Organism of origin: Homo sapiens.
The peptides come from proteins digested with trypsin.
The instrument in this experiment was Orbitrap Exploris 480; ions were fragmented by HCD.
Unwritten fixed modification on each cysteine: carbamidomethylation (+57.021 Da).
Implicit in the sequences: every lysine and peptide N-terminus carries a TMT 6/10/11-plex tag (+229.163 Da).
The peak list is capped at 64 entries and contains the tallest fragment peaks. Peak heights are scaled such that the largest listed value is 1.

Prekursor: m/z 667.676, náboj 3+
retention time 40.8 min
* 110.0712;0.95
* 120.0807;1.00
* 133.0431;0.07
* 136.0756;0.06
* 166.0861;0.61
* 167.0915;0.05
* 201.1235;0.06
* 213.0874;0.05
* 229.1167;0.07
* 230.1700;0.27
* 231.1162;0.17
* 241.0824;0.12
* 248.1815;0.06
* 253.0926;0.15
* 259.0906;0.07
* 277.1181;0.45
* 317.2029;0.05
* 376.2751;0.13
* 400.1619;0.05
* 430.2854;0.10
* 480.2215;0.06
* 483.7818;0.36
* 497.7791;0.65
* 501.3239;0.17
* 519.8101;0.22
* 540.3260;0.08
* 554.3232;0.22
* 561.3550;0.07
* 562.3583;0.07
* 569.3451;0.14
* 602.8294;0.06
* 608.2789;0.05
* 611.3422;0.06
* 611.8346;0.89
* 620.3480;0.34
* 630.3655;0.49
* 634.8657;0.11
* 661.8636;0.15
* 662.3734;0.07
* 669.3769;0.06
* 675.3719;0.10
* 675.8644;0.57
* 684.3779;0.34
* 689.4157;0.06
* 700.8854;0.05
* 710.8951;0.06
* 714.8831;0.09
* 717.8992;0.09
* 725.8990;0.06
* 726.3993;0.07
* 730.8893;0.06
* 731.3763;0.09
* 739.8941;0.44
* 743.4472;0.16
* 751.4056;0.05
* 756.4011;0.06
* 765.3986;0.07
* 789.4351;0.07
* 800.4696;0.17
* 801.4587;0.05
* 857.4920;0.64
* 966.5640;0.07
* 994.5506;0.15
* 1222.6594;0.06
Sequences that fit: {"SLAELGGHLDQQVEEF": "confident"}
Calculated mass: 2000.0054 Da | Bond coverage: 13 of 15 | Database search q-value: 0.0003 | Source protein: Apolipoprotein A-IV (APOA4, P06727) | Species: Homo sapiens | Specificity: one end was not made by the enzyme | Residues whose order the peaks leave open: V13-E15
What each peak is: Imm-H = 110.0712; Imm-F = 120.0807; y1 = 166.0861; y1+i = 167.0915; int(LD-CO) = 201.1235; int(LD) = 229.1167; tag ion = 230.1700; int(EE-H2O) = 241.0824; int(EE) = 259.0906; y2-H2O = 277.1181; b1 = 317.2029; b2 = 430.2854; b8^2 = 497.7791; b3 = 501.3239; b9^2 = 554.3232; b10-H2O^2 = 602.8294; b10^2 = 611.8346; b4 = 630.3655; b11^2 = 675.8644; b12-H2O^2 = 730.8893; b12-NH3^2 = 731.3763; b12^2 = 739.8941; b5 = 743.4472; b6 = 800.4696; b7 = 857.4920; b8 = 994.5506; b10 = 1222.6594